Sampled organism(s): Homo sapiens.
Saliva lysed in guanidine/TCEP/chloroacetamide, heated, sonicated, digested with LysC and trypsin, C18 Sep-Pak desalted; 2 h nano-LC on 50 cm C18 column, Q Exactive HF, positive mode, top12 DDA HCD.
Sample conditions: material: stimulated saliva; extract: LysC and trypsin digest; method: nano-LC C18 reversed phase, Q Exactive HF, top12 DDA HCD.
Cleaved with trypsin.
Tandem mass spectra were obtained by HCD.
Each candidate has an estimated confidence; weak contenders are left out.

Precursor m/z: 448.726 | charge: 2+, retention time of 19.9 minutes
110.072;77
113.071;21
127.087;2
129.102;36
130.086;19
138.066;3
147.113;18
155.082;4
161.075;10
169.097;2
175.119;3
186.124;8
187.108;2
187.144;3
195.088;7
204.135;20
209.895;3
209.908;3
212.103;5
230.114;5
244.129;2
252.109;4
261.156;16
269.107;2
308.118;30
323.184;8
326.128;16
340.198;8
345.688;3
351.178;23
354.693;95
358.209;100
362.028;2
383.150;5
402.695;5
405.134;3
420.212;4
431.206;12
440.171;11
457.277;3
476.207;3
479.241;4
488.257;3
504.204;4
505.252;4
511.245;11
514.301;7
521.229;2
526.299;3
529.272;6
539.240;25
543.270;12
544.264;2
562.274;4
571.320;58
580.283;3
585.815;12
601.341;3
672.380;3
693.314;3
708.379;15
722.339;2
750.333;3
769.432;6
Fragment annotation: y1 +K 147.113 | y2 +G 204.135 | y3 +G 261.156 | y4 +P 358.209 | y5 +V 457.277 | y6 +G 514.301 | y7 +G 571.320 | y8 +H 708.379 | y8(2+) 354.693 | y9(2+) +M 420.212 | b3 +GMH 326.128 | b4 +G 383.150 | b5 +G 440.171 | b6 +V 539.240 | b8 +PG 693.314 | b9 +G 750.333 | y1-H2O 129.102 | y1-NH3 130.086 | y2-H2O 186.124 | y2-NH3 187.108 | y3-NH3 244.129 | y4-H2O 340.198 | b3-H2O 308.118 | b6-H2O 521.229 | a2 161.075 | a6 511.245 | a9 722.339 | internal PG-CO 127.087 | internal PG 155.082 | internal HG 195.088 | internal PGG 212.103 | internal HGG 252.109 | internal MH 269.107 | internal HGGV 351.178 | imm. H 110.072
Sequence: GMHGGVPGGK (prob. 99%)
Mods: none
Molecular formula: C37H61N13O11S
Theoretical neutral mass: 895.4334 Da
Bonds covered: 9 of 9
Protein match: Extracellular glycoprotein lacritin (LACRT, Q9GZZ8)
Taxon: Homo sapiens
Order taken from the database: none